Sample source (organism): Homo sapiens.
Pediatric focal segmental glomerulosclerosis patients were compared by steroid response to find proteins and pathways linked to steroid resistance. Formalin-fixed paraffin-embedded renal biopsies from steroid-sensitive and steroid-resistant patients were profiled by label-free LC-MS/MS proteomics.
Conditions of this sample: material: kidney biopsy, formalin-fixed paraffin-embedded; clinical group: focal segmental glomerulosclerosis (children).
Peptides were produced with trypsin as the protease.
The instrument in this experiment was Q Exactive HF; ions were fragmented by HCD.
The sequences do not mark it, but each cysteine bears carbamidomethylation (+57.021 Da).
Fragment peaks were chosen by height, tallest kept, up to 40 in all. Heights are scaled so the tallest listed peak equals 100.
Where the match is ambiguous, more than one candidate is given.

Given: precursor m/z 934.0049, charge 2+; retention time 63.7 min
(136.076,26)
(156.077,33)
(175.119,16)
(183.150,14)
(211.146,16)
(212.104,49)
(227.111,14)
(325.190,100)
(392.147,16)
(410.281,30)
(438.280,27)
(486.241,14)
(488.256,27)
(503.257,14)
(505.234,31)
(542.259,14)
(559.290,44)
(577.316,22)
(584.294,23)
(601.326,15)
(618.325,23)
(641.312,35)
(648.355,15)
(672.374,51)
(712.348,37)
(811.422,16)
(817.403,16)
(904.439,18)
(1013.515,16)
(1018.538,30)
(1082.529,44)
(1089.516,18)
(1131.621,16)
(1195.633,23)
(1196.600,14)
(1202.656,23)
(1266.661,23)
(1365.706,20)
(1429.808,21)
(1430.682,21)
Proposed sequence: IPNIYAIGDVVAGPM[Oxidation]LAH - likely; or IPNIYAIGDVVAGP[Oxidation]MLAH - long shot
From protein: Dihydrolipoyl dehydrogenase, mitochondrial (DLD, P09622)
Residues: 347-364
Assigned peaks (best match): 156.077 -> y1+ +H; 227.111 -> y2+ +A; 584.294 -> y5+ +PM[Oxidation]L; 641.312 -> y6+ +G; 712.348 -> y7+ +A; 811.422 -> y8+ +V; 1082.529 -> y11+ +GDV; 1195.633 -> y12+ +I; 1266.661 -> y13+ +A; 211.146 -> b2+ +IP; 325.190 -> b3+ +N; 438.280 -> b4+ +I; 672.374 -> b6+ +YA; 577.316 -> y6-CH4SO+; 648.355 -> y7-CH4SO+; 1018.538 -> y11-CH4SO+; 1131.621 -> y12-CH4SO+; 1202.656 -> y13-CH4SO+; 183.150 -> a2+; 410.281 -> a4+; 212.104 -> int PN; 488.256 -> int PNIY; 559.290 -> int PNIYA; 136.076 -> imm Y